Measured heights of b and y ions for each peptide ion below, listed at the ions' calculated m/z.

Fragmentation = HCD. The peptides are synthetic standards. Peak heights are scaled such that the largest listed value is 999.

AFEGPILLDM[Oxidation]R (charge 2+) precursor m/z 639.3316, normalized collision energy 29
175.12|80 (y1)
219.11|999 (b2)
322.15|440 (y2)
348.16|100 (b3)
405.18|80 (b4)
437.25|310 (y7 2+)
465.76|100 (y8 2+)
530.28|30 (y9 2+)
550.27|689 (y4)
603.81|30 (y10 2+)
615.31|50 (b6)
663.35|759 (y5)
728.40|50 (b7)
776.43|130 (y6)
873.49|689 (y7)
930.51|949 (y8)
1059.55|549 (y9)

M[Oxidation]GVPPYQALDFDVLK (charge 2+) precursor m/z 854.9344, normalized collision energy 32
147.11|70 (y1)
205.06|340 (b2)
260.20|80 (y2)
304.13|659 (b3)
359.27|50 (y3)
474.29|10 (y4)
621.36|70 (y5)
654.85|70 (y11 2+)
661.30|10 (b6)
703.37|999 (y12 2+)
736.39|40 (y6)
789.36|10 (b7)
849.47|40 (y7)
920.51|60 (y8)
1211.63|40 (y10)
1308.68|100 (y11)
1405.74|629 (y12)

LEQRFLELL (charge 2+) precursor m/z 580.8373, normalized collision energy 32
132.10|160 (y1)
243.13|110 (b2)
245.19|210 (y2)
394.23|40 (b6 2+)
458.75|50 (b7 2+)
527.29|40 (b4)
674.36|240 (b5)
787.45|220 (b6)
790.48|20 (y6)
916.49|999 (b7)
918.54|180 (y7)
1029.57|170 (b8)
1047.58|90 (y8)

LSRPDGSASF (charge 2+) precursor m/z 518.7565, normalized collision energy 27
166.09|799 (y1)
201.12|20 (b2)
253.12|679 (y2)
324.16|30 (y3)
357.18|30 (b7 2+)
357.22|80 (b3)
392.70|110 (b8 2+)
436.22|310 (b9 2+)
569.30|90 (b5)
626.33|40 (b6)
680.29|60 (y7)
713.36|210 (b7)
784.39|999 (b8)
836.39|50 (y8)
871.43|749 (b9)
923.42|60 (y9)

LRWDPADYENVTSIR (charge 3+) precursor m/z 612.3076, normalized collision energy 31
175.12|130 (y1)
270.19|40 (b2)
286.15|50 (b4 2+)
288.20|30 (y2)
334.68|100 (b5 2+)
370.20|80 (b6 2+)
375.24|230 (y3)
427.71|130 (b7 2+)
476.28|999 (y4)
509.24|150 (b8 2+)
571.30|609 (b4)
573.76|90 (b9 2+)
575.35|280 (y5)
630.79|40 (b10 2+)
632.81|10 (y11 2+)
668.35|110 (b5)
680.32|70 (b11 2+)
689.39|729 (y6)
739.39|210 (b6)
818.44|320 (y7)
854.42|919 (b7)
981.50|90 (y8)
1017.48|230 (b8)
1096.53|90 (y9)
1146.52|150 (b9)
1260.56|120 (b10)

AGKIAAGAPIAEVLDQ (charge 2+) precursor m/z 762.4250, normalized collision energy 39
129.07|40 (b2)
147.08|999 (y1)
257.16|110 (b3)
262.10|709 (y2)
320.69|50 (b8 2+)
369.22|200 (b9 2+)
370.24|140 (b4)
375.19|80 (y3)
425.76|50 (b10 2+)
441.28|180 (b5)
461.28|50 (b11 2+)
512.32|280 (b6)
569.34|140 (b7)
640.38|739 (b8)
737.43|70 (b9)
787.42|120 (y7)
850.51|150 (b10)
921.55|110 (b11)
1050.59|170 (b12)
1149.66|50 (b13)